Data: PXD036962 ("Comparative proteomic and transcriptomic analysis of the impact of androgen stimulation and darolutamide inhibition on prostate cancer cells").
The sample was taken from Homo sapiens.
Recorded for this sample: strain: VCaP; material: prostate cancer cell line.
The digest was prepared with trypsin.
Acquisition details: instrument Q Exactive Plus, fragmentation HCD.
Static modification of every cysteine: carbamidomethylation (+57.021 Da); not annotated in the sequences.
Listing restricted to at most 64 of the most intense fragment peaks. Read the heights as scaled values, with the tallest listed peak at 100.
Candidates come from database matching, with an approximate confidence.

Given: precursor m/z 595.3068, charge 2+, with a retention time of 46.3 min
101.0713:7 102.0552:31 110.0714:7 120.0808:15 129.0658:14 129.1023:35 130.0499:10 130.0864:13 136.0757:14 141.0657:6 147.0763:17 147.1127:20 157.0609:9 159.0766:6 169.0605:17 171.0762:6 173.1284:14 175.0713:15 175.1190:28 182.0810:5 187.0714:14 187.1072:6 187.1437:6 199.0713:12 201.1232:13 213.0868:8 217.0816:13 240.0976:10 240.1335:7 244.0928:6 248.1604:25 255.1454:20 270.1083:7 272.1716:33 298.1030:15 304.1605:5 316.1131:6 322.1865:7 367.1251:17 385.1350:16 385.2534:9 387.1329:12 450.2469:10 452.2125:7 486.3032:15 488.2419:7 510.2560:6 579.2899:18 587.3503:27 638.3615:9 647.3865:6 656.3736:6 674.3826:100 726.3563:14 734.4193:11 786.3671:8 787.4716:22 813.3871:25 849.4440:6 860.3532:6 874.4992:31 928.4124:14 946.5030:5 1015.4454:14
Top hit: EGESLSTTLPR
How sure: secure, 99%
Mods: none | Molecular formula: C49H84N14O20 | Calculated monoisotopic mass: 1188.5986 Da | Mass error: +0.3 ppm | Share of listed intensity explained: 49% | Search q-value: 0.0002 | From protein: Zinc finger protein 827 (ZNF827, Q17R98) | Position in protein: 602-612 | Neutral mass: 1188.599 Da | Residues whose order the peaks leave open: E1-G2
Labelled peaks: a_1 = 102.0552, a_2 = 159.0766, b_2-H2O = 169.0605, int SL-CO = 173.1284, y_1 = 175.1190, b_2 = 187.0714, int ES-H2O = 199.0713, int SL = 201.1232, int ES = 217.0816, y_2-NH3 = 255.1454, y_2 = 272.1716, b_3-H2O = 298.1030, b_3 = 316.1131, b_4-H2O = 385.1350, y_3 = 385.2534, y_4 = 486.3032, y_5 = 587.3503, y_6-H2O = 656.3736, y_6 = 674.3826, y_7 = 787.4716, y_8 = 874.4992